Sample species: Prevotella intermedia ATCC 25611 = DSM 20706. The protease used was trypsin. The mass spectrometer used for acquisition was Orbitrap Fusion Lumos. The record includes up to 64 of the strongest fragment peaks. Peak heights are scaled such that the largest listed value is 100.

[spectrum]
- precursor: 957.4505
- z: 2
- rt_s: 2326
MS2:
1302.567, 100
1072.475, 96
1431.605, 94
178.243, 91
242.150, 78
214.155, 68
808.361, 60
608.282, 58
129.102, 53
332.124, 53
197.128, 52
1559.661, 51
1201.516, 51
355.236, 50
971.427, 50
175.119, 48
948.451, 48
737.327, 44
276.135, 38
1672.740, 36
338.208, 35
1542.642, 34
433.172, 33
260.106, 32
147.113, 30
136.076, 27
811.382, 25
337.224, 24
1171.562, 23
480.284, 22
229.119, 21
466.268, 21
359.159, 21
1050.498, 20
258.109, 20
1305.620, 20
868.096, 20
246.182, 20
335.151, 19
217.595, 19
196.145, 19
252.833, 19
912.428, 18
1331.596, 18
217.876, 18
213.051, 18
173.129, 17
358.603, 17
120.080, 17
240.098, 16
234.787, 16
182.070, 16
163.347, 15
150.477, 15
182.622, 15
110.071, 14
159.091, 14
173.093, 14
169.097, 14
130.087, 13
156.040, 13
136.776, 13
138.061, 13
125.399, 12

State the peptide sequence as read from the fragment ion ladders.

Precursor neutral mass is 1912.886 Da (m/z 957.4505, charge state 2+).

y ladder, read from the C-terminal end, beginning with water plus a proton (19.018):
y1 175.119: +156.101 = R
y2 335.151: +160.032 = C(+57.02)
y ion 608.282: +273.131 = a gap consistent with C(+57.02) + L/I, or S + W
y ion 737.327: +129.045 = E
y ion 808.361: +71.034 = A
y ion 971.427: +163.066 = Y
y ion 1072.475: +101.048 = T
y ion 1201.516: +129.041 = E
y ion 1302.567: +101.051 = T
y ion 1431.605: +129.038 = E
y ion 1559.661: +128.056 = Q
y ion 1672.740: +113.079 = L/I
What is left from the last y ion to MH+: 241.15 = a gap consistent with L/I + Q

We read the b series from the N-terminus, starting from a proton (1.007):
b2 242.150: +241.143 = a gap consistent with L/I + Q
b3 355.236: +113.086 = L/I

What the steps support is (241.143 Da)LQETETYAE(273.131 Da)C(+57.02)R; they leave the rest open. I and L are not distinguished.

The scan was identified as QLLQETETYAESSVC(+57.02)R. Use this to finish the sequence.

Gap 241.143 -> QL (241.143)
Gap 273.131 -> SSV (273.132)
Peptide mass: 1912.884 Da (calculated).

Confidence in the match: firm
Fragment assignments: y1 = 175.119; y2 = 335.151; y5 = 608.282; y6 = 737.327; y7 = 808.361; y8 = 971.427; y9 = 1072.475; y10 = 1201.516; y11 = 1302.567; y12 = 1431.605; y13 = 1559.661; y14 = 1672.740; b2 = 242.150; b3 = 355.236; y13-NH3 = 1542.642; b3-H2O = 337.224; b3-NH3 = 338.208; b4-NH3 = 466.268; a2 = 214.155; prec-H2O^2 = 948.451; QE-H2O internal = 240.098; QE internal = 258.109; VC(+57.02) internal = 260.106; QET internal = 359.159; immonium Y = 136.076